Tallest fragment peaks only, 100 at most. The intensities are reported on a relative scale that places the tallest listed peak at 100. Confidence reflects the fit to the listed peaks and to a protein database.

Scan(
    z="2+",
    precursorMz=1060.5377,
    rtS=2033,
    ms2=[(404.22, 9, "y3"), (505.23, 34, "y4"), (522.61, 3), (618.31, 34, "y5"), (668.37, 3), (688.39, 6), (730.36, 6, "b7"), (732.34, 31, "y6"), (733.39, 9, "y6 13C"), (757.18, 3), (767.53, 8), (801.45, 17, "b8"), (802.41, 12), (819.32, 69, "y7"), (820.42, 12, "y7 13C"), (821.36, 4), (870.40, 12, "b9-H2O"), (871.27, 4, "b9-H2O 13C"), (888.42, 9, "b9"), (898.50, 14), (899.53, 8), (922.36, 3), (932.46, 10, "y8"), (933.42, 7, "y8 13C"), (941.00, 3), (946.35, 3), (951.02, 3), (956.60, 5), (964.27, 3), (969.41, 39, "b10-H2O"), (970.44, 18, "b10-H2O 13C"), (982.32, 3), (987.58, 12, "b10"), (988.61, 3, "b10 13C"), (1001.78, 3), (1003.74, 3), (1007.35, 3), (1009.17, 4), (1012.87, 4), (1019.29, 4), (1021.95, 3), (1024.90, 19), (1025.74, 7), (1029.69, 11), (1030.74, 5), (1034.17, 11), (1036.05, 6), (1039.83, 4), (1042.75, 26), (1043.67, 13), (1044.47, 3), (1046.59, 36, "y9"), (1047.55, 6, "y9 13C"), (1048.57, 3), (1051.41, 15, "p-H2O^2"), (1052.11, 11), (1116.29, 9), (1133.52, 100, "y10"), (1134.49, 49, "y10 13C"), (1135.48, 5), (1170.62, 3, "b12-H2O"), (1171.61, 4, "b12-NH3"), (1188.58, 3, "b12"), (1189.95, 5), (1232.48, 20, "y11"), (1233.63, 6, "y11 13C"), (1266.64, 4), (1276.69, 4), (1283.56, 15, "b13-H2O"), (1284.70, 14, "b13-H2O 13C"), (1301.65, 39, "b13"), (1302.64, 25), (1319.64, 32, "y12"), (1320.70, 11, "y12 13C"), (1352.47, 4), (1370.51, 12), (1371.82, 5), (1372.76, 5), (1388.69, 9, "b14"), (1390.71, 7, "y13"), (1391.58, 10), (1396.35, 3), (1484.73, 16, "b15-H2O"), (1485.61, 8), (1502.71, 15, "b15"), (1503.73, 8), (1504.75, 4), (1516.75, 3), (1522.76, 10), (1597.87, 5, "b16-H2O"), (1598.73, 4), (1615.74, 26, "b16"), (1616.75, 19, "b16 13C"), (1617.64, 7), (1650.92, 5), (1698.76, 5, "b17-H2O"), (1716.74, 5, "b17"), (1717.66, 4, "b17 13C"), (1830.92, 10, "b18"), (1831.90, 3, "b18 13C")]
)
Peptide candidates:
  VISAVEMASVSNISNLTNDR | 99%
Modifications: none | Error: +1.4 ppm | Explained intensity: 69%

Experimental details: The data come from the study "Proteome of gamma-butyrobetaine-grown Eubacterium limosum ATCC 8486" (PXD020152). Material from Eubacterium limosum was analysed. Recorded for this sample: strain: ATCC 8486; genome: CP019962.1; material: cells; treatment: gamma-butyrobetaine as growth substrate; dose: 50 mM; medium: defined anaerobic low salt medium. Enzyme: trypsin. MS/MS acquired on Orbitrap Fusion. Fragment m/z values are accurate only to about 0.5.